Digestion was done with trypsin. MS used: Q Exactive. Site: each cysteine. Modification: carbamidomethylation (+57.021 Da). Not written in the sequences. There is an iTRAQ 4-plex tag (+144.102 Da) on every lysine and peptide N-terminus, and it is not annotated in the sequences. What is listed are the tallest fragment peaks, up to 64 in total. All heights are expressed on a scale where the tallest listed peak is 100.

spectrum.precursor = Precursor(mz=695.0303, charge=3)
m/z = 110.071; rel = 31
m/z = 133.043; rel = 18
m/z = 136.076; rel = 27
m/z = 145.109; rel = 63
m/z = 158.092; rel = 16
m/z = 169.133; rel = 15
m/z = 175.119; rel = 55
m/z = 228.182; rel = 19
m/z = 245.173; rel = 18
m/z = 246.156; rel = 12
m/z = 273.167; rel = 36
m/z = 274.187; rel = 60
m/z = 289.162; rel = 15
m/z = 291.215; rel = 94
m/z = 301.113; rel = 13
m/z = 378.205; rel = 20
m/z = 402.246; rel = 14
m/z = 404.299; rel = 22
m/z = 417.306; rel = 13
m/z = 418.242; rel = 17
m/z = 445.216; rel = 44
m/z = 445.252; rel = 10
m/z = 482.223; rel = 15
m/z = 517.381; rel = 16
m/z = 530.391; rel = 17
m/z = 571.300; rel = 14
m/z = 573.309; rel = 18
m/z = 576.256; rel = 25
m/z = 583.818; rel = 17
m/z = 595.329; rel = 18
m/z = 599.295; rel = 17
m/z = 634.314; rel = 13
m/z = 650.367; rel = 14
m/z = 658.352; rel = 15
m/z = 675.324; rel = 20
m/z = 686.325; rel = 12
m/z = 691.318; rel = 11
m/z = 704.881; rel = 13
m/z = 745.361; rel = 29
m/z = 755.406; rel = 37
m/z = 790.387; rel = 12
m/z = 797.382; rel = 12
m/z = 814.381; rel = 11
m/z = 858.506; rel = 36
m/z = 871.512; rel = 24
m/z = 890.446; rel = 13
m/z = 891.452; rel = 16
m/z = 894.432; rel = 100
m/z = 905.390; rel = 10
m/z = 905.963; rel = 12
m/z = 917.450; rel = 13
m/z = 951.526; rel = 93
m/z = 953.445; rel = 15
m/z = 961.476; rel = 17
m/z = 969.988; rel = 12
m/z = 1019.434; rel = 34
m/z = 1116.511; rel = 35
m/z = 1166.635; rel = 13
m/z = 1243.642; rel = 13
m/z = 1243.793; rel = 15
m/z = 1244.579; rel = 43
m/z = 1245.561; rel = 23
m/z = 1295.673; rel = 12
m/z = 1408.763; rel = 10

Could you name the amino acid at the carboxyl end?
It is arginine (R).

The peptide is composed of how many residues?
Peptide length = 16 residues.

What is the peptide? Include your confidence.
QGDMVLEKPYSEATAR (confidence 0.99)

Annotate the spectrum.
{"y(8)": 894.43, "whole tag": 145.11, "y(1)": 175.12, "b(3)": 445.22, "b(1)": 273.17, "imm. Y": 136.08, "b(4)": 576.26, "b(5)": 675.32, "a(1)": 245.17, "b(8)++": 595.33, "y(9)++": 583.82, "y(4)": 418.24, "y(1)-NH3": 158.09, "y(9)": 1166.64, "y(6)": 634.31, "y(11)++": 704.88, "b(7)": 917.45, "y(10)": 1295.67, "y(15)++": 905.96, "y(7)": 797.38, "y(2)": 246.16, "y(11)": 1408.76}